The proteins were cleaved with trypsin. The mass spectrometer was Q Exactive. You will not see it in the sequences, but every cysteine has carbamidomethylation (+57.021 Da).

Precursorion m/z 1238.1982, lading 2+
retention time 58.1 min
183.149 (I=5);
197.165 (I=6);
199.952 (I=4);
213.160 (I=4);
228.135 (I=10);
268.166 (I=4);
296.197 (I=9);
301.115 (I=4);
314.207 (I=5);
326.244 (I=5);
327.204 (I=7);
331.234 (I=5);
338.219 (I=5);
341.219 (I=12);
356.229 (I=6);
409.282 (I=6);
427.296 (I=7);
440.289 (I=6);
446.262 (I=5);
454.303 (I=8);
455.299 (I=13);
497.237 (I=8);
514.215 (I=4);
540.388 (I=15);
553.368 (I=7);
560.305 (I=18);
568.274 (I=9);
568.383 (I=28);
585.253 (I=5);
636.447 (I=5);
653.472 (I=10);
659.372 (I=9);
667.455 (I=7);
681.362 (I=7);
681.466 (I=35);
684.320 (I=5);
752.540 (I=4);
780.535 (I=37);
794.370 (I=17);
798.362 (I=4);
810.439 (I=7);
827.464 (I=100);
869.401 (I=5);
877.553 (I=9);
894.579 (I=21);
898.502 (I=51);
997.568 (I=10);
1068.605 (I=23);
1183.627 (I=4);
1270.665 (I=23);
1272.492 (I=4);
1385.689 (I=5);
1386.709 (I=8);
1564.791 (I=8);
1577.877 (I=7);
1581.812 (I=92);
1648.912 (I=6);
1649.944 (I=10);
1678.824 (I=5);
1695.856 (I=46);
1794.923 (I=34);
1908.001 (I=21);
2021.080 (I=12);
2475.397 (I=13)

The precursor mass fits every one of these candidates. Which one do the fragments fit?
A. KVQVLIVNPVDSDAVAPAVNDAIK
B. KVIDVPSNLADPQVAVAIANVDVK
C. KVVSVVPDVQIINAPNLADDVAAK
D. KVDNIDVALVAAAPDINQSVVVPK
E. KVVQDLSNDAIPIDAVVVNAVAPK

A, that is, KVQVLIVNPVDSDAVAPAVNDAIK.

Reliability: 99%
Fragment matches: 827.46: y8 | 1581.81: y16 | 898.50: y9 | 1695.86: y17 | 780.54: b7 | 681.47: b6 | 1794.92: y18 | 568.38: b5 | 1068.61: y11 | 1270.67: y13 | 894.58: b8 | 1908.00: y19 | 560.31: y5 | 540.39: a5 | 455.30: b4 | 2475.40: precursor | 341.22: int. QVL | 2021.08: y20 | 997.57: y10 | 653.47: a6 | 228.14: int. VQ | 568.27: int. PAVNDA | 659.37: y6 | 877.55: b8-NH3 | 497.24: int. PAVND | 454.30: int. QVLI | 1564.79: y16-NH3 | 327.20: int. VQV | 1577.88: b15 | 810.44: y8-NH3 | 356.23: b3 | 440.29: int. VQVL | 314.21: y3-NH3 | 1678.82: y17-NH3 | 331.23: y3 | 585.25: int. PVDSDA | 1385.69: y14 | 338.22: b3-H2O | 326.24: int. VLI | 446.26: y4 | 213.16: int. VL | 752.54: a7 | 301.12: int. NDA | 514.22: int. PVDSD | 268.17: int. VAP | 1183.63: y12